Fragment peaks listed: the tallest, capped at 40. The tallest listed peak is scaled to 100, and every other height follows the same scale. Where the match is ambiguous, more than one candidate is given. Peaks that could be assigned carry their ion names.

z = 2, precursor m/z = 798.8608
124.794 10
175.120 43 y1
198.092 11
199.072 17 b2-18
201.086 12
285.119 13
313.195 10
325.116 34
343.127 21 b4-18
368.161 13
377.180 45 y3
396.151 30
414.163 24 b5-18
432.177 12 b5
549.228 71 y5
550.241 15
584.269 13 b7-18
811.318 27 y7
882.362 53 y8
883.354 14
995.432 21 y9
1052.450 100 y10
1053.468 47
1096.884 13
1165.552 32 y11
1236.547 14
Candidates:
1) ESGSAIGLAFDGDSDR, probability 99%
Modified residues: none; Monoisotopic mass: 1595.7063 Da; Precursor mass error: +0.4 ppm; Share of listed intensity explained: 67%; Backbone bonds with an ion: 8 of 15; Taxon: Streptococcus pneumoniae; Residues whose order the peaks leave open: E1-A5, F10-D11, G12-D13, S14-D15

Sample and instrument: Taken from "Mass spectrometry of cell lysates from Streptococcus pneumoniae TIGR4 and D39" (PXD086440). The study covers Streptococcus pneumoniae TIGR4 and Streptococcus pneumoniae D39. Sample details: strain: D39; genotype: wild type; material: cell lysate; extract: size-exclusion fractions 4-5, >10 kDa, SDS-PAGE band. Digestion enzyme: trypsin. Spectra from Q Exactive HF.